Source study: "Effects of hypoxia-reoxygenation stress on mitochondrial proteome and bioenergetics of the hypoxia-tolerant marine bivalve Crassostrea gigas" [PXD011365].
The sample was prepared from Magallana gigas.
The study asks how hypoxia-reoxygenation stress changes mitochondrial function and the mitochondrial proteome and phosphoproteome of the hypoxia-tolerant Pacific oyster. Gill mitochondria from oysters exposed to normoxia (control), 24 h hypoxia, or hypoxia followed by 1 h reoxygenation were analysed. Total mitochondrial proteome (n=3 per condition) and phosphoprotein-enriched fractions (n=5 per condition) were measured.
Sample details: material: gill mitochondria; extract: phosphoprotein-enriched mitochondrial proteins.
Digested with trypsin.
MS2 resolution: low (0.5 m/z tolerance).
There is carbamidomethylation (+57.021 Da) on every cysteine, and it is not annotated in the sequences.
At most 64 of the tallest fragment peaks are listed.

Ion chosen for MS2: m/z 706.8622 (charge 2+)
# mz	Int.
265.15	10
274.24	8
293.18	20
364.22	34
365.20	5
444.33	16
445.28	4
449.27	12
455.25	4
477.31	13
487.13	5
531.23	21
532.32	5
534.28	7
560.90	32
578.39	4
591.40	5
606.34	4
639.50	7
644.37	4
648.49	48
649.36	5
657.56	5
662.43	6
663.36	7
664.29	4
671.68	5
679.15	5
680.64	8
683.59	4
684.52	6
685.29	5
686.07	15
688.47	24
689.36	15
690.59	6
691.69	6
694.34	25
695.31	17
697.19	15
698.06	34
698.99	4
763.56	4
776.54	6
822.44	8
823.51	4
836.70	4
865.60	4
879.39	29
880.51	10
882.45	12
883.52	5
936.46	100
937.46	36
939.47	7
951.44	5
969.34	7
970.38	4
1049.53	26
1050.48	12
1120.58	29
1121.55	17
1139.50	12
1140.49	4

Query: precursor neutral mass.
Using (m/z − 1.00728) × 2, the mass is 1411.710 Da.

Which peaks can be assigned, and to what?
265.15 [a2]; 274.24 [y2]; 293.18 [b2]; 364.22 [b3]; 365.20 [b3 iso1]; 444.33 [y4]; 445.28 [y4 iso1]; 449.27 [a4]; 477.31 [b4]; 531.23 [y5]; 532.32 [y5 iso1]; 534.28 [b5]; 560.90 [y11++]; 591.40 [b6]; 648.49 [b12++]; 694.34 [y6]; 698.06 [parent-H2O++]; 822.44 [y7]; 823.51 [y7 iso1]; 879.39 [y8]; 880.51 [y8 iso1]; 882.45 [b8]; 883.52 [b8 iso1]; 936.46 [y9]; 937.46 [y9 iso1]; 951.44 [b9-H2O]; 969.34 [b9]; 970.38 [b9 iso1]; 1049.53 [y10]; 1050.48 [y10 iso1]; 1120.58 [y11]; 1139.50 [b11]; 1140.49 [b11 iso1]

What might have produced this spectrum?
YEALGGQYSGLRV
Match confidence: 0.99
Alternatives: none

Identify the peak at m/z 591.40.
The peak at m/z 591.40 belongs to b6, i.e. the first 6 residues (YEALGG), charge 1+.

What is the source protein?
Tetraspanin (A0A8W8I208), residues 242 to 254 (not unique: other genes encoding it, 2).